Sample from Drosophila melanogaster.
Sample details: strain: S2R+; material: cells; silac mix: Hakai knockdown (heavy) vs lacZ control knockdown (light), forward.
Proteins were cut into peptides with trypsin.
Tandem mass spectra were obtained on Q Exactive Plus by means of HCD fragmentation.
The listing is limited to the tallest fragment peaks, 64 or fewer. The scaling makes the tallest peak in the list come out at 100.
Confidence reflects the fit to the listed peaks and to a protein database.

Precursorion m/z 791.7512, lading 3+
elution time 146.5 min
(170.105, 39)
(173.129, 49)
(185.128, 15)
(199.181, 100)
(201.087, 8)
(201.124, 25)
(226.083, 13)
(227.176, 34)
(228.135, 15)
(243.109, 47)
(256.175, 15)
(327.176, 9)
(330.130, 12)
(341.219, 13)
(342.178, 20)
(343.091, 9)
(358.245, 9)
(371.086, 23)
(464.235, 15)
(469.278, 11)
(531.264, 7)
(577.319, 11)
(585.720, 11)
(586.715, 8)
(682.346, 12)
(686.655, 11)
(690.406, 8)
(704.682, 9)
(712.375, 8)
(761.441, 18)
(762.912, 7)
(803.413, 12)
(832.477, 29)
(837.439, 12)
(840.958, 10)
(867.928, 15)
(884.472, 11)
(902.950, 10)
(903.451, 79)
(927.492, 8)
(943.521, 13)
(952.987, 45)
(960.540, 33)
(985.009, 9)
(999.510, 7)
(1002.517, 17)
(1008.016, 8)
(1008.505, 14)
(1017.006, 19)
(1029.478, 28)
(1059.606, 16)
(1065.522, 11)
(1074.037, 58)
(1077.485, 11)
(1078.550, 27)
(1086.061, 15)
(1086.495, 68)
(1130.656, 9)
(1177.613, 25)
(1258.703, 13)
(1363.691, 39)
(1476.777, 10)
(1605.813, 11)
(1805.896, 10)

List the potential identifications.
LINQVAEEIWVC(nem)EK(+8)ETVTK(+8) (99%)

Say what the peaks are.
internal TV-CO at 173.129; a2 at 199.181; internal AE at 201.087; internal TV at 201.124; b2 at 227.176; internal IN at 228.135; internal NQ at 243.109; y2 at 256.175; internal AEE at 330.130; b3 at 341.219; internal NQV at 342.178; b4 at 469.278; y8-NH3²⁺ at 531.264; y10²⁺ at 682.346; y12²⁺ at 803.413; y7-H2O at 832.477; y13²⁺ at 867.928; y14²⁺ at 903.451; y15²⁺ at 952.987; y16-H2O²⁺ at 1008.016; y16-NH3²⁺ at 1008.505; y16²⁺ at 1017.006; y17-NH3²⁺ at 1065.522; y17²⁺ at 1074.037; y8 at 1078.550; y9 at 1177.613; y10 at 1363.691; y11 at 1476.777; y12 at 1605.813; y14 at 1805.896

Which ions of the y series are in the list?
y2, y8, y9, y10, y11, y12, y13, y14, y15, y16 and y17.

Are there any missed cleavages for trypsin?
Zero missed sites.

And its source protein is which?
ATP-binding cassette sub-family F member 2 (Dmel\CG9281, Q9VXR5), residues 565 to 583 (shared; other genes: 1).